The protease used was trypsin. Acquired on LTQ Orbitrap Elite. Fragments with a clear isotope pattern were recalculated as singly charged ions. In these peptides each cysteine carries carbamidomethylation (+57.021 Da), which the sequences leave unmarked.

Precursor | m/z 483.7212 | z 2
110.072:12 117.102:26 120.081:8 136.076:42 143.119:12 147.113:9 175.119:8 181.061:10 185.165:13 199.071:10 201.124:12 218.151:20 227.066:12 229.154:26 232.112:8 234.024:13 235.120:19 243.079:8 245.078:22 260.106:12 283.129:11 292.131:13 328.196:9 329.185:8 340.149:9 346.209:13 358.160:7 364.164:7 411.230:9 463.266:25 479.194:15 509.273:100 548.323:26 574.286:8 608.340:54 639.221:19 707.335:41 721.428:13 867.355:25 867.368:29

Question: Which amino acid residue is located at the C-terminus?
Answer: Leucine or isoleucine, L/I.

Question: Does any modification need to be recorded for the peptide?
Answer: The answer is no.

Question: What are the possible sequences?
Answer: VCDEPHPL (high, 95%)

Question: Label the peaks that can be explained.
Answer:
Imm-H 110.072
y_2+ 229.154
a_2+ 232.112
b_2+ 260.106
internal EPH 364.164
y_4+ 463.266
y_6+ 707.335
y_7+ 867.368

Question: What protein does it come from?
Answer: Replication factor C subunit 2 (RFC2, P35250), residues 254 to 261.